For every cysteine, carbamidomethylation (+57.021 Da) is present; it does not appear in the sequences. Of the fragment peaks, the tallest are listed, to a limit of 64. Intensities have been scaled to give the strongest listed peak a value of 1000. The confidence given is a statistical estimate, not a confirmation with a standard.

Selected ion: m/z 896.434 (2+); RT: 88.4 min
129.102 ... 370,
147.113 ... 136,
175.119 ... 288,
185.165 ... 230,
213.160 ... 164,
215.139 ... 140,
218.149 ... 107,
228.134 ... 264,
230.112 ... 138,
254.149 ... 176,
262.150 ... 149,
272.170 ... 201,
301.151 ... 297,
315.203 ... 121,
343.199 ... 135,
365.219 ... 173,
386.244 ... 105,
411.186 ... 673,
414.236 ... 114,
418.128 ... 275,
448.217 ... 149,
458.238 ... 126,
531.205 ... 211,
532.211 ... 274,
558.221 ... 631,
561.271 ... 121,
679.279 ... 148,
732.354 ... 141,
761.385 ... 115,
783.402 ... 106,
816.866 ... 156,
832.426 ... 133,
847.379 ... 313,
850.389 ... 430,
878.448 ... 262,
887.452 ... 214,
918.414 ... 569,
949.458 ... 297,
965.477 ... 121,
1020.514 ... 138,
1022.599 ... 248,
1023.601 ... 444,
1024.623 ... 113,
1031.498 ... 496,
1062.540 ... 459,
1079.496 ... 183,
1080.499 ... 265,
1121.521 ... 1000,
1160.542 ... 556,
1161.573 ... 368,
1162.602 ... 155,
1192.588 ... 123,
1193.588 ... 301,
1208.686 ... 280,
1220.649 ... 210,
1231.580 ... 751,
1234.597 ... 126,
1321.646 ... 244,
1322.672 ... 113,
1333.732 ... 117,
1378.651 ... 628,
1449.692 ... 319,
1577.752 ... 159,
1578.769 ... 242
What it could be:
1. ITGAAFAELADEEALDR (0.90)
PTMs: none; Molecular formula: C77H122N20O29; Share of listed intensity explained: 34%; Bonds covered: 10 of 16
Fragment annotation:
m/z 175.119: y1
m/z 732.354: y6
m/z 847.379: y7
m/z 918.414: y8
m/z 1031.498: y9
m/z 1160.542: y10
m/z 1231.580: y11
m/z 1378.651: y12
m/z 1449.692: y13
m/z 1577.752: y15
m/z 215.139: b2
m/z 343.199: b4
m/z 414.236: b5
m/z 761.385: b8
m/z 254.149: b3-18
m/z 315.203: a4
m/z 230.112: int(TGA)
m/z 301.151: int(TGAA)
m/z 1578.769: y15 isotope

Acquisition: Digest: trypsin. Precursors were fragmented using HCD; instrument: Orbitrap Exploris 480.